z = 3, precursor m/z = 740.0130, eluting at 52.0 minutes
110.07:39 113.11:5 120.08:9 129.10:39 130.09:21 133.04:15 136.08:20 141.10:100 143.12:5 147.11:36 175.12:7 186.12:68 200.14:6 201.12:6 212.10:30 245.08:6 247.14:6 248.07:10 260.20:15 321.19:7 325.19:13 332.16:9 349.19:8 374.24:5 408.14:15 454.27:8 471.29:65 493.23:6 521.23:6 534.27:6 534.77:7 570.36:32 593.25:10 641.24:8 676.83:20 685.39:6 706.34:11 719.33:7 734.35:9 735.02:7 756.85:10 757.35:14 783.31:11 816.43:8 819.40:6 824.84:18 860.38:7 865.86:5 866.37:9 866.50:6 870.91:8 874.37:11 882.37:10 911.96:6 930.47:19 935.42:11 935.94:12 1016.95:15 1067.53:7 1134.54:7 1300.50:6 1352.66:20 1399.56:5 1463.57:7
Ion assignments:
mz,ion
110.07,H immonium
129.10,y1-H2O
130.09,y1-NH3
133.04,C(cam) immonium
136.08,Y immonium
147.11,y1
186.12,b1
212.10,internal PN
245.08,internal ED
260.20,y2
321.19,a2
325.19,internal PNI
332.16,b2-NH3
349.19,b2
374.24,y3
408.14,internal YED
454.27,y4-NH3
471.29,y4
521.23,internal YEDI
534.27,y9^2
534.77,y9^2 13C
570.36,y5
593.25,b4
676.83,y12^2
685.39,y6
706.34,b5
756.85,y13^2
757.35,y13^2 13C
816.43,y7
824.84,b13^2
865.86,b14-NH3^2
866.37,b6
870.91,y15^2
874.37,b14^2
930.47,y8
935.42,y16^2
1016.95,y17^2
1067.53,y9
1352.66,y12
Proposed sequence: [+57.0215]-KYEDIC[+57.0215]PSTHNMDVPNIK - 0.65 or K[+57.0215]YEDIC[+57.0215]PSTHNMDVPNIK - 0.25
These differ only in where the modification sits.
Precursor neutral mass: 2217.017 Da

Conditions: Sampled organism(s): Homo sapiens. Recorded for this sample: strain: LN308 glioblastoma cell line; material: conditioned medium (secretome); medium: serum-free DMEM; extract: ethanol-precipitated proteins, tryptic digest. Digestion of the proteins employed trypsin. Instrument and fragmentation method: Q Exactive, HCD.